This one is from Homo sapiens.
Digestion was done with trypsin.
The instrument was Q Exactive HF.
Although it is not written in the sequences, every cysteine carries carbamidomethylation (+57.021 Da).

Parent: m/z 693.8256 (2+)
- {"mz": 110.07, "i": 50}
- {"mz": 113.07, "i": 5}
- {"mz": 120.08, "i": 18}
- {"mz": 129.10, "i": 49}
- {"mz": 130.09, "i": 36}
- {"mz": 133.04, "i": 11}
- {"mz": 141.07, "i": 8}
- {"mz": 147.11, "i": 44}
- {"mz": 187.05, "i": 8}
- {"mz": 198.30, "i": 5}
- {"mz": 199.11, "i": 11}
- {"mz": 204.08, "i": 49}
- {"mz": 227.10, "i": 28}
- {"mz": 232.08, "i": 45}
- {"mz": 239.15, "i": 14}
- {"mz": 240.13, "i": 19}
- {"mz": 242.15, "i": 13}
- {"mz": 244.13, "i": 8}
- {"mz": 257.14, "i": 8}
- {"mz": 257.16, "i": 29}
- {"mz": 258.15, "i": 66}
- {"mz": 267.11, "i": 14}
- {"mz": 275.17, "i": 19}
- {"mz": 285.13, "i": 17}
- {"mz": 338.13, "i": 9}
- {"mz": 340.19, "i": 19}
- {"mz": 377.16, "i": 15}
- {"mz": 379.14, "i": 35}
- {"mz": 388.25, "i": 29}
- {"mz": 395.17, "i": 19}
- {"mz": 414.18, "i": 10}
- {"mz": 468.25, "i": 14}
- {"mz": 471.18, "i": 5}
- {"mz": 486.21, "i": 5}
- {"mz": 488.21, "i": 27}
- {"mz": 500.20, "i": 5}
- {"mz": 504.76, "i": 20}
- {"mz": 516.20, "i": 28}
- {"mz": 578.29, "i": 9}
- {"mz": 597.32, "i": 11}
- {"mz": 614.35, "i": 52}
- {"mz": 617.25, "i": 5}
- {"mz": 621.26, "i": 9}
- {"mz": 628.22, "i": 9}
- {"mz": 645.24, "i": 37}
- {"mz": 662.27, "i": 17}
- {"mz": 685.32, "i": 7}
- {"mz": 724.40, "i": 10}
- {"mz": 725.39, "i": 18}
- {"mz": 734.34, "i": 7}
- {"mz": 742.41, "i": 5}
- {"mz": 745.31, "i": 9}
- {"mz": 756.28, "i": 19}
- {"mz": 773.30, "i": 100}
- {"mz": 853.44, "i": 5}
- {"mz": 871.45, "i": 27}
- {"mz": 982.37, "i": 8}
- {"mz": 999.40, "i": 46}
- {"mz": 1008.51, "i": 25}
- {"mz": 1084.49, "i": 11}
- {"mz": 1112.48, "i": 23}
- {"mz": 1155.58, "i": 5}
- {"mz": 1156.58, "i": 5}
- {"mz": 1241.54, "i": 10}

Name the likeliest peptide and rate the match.
CAFHEQPELQK
Match confidence: 99%
Close rivals: n/a

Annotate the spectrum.
- y1, 147.11
- y2, 275.17
- y3, 388.25
- y5, 614.35
- y6, 742.41
- y7, 871.45
- y8, 1008.51
- y8^2, 504.76
- y9, 1155.58
- y9^2, 578.29
- b2, 232.08
- b3, 379.14
- b4, 516.20
- b5, 645.24
- b6, 773.30
- b8, 999.40
- b8^2, 500.20
- b9, 1112.48
- y1-H2O, 129.10
- y1-NH3, 130.09
- y2-H2O, 257.16
- y2-NH3, 258.15
- y5-NH3, 597.32
- y6-H2O, 724.40
- y6-NH3, 725.39
- y7-H2O, 853.44
- b6-NH3, 756.28
- b8-NH3, 982.37
- a1, 133.04
- a2, 204.08
- a4, 488.21
- a5, 617.25
- a6, 745.31
- a9, 1084.49
- p-NH3^2, 685.32
- internal-PE-CO, 199.11
- internal-PE, 227.10
- internal-LQ, 242.15
- internal-FH-CO, 257.14
- internal-HE, 267.11
- internal-FH, 285.13
- internal-PEL, 340.19
- internal-HEQ-H2O, 377.16
- internal-HEQ, 395.17
- internal-FHE, 414.18
- internal-QPEL, 468.25
- imm H, 110.07
- imm F, 120.08
- y9 iso1, 1156.58

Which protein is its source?
Cystatin-S (CST4, P01036), residues 104 to 114; number of other genes with the same peptide: 2.

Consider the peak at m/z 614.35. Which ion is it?
Peak m/z 614.35 -> y5: the last 5 residues (PELQK), charge 1+.